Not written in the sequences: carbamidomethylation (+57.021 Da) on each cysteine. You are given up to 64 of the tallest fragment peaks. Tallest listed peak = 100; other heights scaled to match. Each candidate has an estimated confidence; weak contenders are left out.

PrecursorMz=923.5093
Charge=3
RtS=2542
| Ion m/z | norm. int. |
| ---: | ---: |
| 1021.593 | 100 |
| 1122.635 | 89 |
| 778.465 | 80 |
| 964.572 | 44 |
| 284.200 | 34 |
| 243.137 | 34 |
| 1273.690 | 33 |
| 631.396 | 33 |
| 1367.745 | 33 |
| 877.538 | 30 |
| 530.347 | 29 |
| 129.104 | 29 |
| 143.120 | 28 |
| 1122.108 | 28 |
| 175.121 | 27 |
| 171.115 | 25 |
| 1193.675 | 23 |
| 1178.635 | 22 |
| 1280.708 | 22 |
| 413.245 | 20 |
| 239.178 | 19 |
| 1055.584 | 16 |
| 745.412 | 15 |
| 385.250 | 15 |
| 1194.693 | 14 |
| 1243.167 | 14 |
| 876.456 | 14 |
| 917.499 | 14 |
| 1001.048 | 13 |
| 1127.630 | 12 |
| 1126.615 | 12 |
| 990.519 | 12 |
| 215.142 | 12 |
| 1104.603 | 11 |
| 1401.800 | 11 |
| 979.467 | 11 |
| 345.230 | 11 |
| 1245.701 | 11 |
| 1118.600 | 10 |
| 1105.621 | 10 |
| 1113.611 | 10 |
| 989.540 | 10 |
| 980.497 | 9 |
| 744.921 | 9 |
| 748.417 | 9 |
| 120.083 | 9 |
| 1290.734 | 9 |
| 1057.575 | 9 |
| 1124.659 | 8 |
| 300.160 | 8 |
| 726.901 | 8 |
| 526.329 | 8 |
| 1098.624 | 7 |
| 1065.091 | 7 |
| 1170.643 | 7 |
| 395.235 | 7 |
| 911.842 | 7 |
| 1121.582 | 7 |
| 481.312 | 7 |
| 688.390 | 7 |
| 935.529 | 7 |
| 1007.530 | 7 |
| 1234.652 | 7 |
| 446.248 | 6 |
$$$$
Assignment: GLLELNQMRAFKSSATGSVFTGKAVR
Est. probability: 99%
Theoretical neutral mass: 2767.4803 Da | Precursor mass error: +9.3 ppm | Explained intensity: 75% | Backbone bonds with an ion: 22 of 25 | Order not fixed by the main ion series: G1-L2, G22-K23, A24-V25
Fragment assignments: 1021.593 y10; 1122.635 y11; 778.465 y7; 964.572 y9; 284.200 b3; 243.137 int. LE; 1273.690 b11; 631.396 y6; 1367.745 y14; 877.538 y8; 530.347 y5; 143.120 a2; 1122.108 y21++; 175.121 y1; 171.115 b2; 1193.675 y12; 1178.635 y22++; 1280.708 y13; 413.245 b4; 1055.584 b9; 385.250 a4; 1243.167 y23++; 917.499 p-H2O+++; 1001.048 y19++; 1126.615 b10; 215.142 int. LE-CO; 345.230 y3; 1105.621 y11-NH3; 748.417 y15++; 120.083 immonium F; 526.329 b5; 1098.624 a10; 1065.091 y20++; 395.235 b4-H2O; 935.529 y18++; 1234.652 y23-NH3++

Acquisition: Taxon: Homo sapiens. Cleaved with trypsin. The fragments were produced by HCD.